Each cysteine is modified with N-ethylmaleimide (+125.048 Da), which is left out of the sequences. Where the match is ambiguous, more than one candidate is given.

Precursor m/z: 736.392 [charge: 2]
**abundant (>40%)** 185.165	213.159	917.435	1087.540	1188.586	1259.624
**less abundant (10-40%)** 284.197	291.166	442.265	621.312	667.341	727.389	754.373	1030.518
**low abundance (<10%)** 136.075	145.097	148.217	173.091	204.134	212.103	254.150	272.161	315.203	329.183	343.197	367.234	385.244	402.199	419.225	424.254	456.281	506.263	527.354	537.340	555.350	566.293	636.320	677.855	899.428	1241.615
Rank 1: VIATGIYSTFQSGK (prob. 0.99)
Elemental formula: C67H106N16O21 | Monoisotopic mass: 1470.7718 Da | Share of listed intensity explained: 95% | Cleavages seen: 11 of 13 | Neutral mass: 1470.769 Da
Assignments: 136.075 [Y immonium], 145.097 [internal AT-CO], 173.091 [internal AT], 185.165 [a2], 204.134 [y2], 213.159 [b2], 254.150 [internal TGI-H2O], 272.161 [internal TGI], 284.197 [b3], 291.166 [y3], 343.197 [internal IATG], 367.234 [b4-H2O], 385.244 [b4], 402.199 [y4-NH3], 419.225 [y4], 424.254 [b5-H2O], 442.265 [b5], 527.354 [a6], 537.340 [b6-H2O], 555.350 [b6], 566.293 [y5], 621.312 [y12-H2O²⁺], 667.341 [y6], 677.855 [y13-H2O²⁺], 727.389 [prec-H2O²⁺], 754.373 [y7], 899.428 [y8-H2O], 917.435 [y8], 1030.518 [y9], 1087.540 [y10], 1188.586 [y11], 1241.615 [y12-H2O], 1259.624 [y12]

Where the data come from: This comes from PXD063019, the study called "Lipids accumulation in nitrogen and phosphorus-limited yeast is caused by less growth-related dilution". Organisms in this study: Yarrowia lipolytica and Rhodotorula toruloides. The sample: strain: IFO0880; material: cells; method: label-free data-dependent acquisition, Orbitrap Fusion Lumos. Protease: trypsin. Fragmentation used: HCD.